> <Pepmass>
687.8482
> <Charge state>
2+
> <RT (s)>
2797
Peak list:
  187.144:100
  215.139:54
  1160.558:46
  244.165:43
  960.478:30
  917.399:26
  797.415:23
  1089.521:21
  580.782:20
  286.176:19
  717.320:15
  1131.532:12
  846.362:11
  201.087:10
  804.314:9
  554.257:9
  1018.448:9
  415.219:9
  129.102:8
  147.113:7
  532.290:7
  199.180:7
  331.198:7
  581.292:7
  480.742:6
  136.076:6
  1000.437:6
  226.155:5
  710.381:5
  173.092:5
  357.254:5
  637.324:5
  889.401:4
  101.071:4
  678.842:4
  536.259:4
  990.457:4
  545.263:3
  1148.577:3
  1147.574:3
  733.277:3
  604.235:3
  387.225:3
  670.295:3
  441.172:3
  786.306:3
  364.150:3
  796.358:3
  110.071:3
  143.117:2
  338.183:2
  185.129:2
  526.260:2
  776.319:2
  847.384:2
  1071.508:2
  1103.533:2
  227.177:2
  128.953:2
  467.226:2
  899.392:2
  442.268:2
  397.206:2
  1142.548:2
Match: TLAEYSESHIPK - 0.99
Molecular formula: C61H95N15O21
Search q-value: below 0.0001
Observed mass: 1373.682 Da
Stretches of unproven order: E7-H9
Marked peaks: 147.113 y(1), 244.165 y(2), 710.381 y(6), 797.415 y(7), 960.478 y(8), 480.742 y(8)++, 1089.521 y(9), 545.263 y(9)++, 1160.558 y(10), 580.782 y(10)++, 637.324 y(11)++, 215.139 b(2), 286.176 b(3), 415.219 b(4), 1018.448 b(9), 1131.532 b(10), 129.102 y(1)-H2O, 226.155 y(2)-H2O, 1071.508 y(9)-H2O, 536.259 y(9)-H2O++, 1142.548 y(10)-H2O, 397.206 b(4)-H2O, 1000.437 b(9)-H2O, 187.144 a(2), 387.225 a(4), 990.457 a(9), 1103.533 a(10), 678.842 precursor-H2O++, 173.092 internal AE-CO, 185.129 internal LA, 201.087 internal AE, 338.183 internal SHI, 364.150 internal AEY, 441.172 internal SESH, 467.226 internal ESHI, 110.071 imm(H), 136.076 imm(Y)

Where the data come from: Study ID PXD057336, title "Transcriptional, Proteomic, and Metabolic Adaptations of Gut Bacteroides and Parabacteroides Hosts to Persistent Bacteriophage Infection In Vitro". The digestion used trypsin. The instrument was Orbitrap Exploris 480, and the fragmentation method was HCD.